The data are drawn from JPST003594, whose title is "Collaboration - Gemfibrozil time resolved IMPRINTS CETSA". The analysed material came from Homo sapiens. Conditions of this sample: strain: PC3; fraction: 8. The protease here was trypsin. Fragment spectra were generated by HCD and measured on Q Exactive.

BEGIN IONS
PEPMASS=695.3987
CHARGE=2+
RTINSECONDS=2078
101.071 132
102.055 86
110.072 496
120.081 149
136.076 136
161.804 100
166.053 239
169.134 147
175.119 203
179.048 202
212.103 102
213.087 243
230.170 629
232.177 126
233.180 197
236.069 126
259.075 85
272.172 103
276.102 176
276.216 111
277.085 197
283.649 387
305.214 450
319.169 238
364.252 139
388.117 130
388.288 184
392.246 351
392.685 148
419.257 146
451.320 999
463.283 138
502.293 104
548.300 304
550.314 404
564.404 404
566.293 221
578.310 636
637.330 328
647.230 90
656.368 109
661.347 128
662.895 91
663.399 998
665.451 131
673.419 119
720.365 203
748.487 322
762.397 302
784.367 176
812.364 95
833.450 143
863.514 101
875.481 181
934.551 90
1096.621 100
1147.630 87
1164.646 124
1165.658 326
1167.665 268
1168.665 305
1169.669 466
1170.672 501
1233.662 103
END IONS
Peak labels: y1 at 451.320, y2 at 564.404, y3 at 665.451, b1 at 392.246, b2 at 463.283, b3 at 578.310, y4-CH4SO at 748.487, y5-CH4SO at 863.514, y6-CH4SO at 934.551, b4-CH4SO at 661.347, b5-CH4SO at 762.397, b6-CH4SO at 875.481, a1 at 364.252, a3 at 550.314, parent-CH4SO++ at 663.399, tag ion at 305.214
First choice: (+304.21)-SADM(+15.99)TIK(+304.21)
Match confidence: very high
Mass error: -0.1 ppm
Cleavages seen: 6 of 6
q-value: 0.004
Precursor neutral mass: 1388.783 Da
Specificity: one end was not made by the enzyme
Stretches of unproven order: none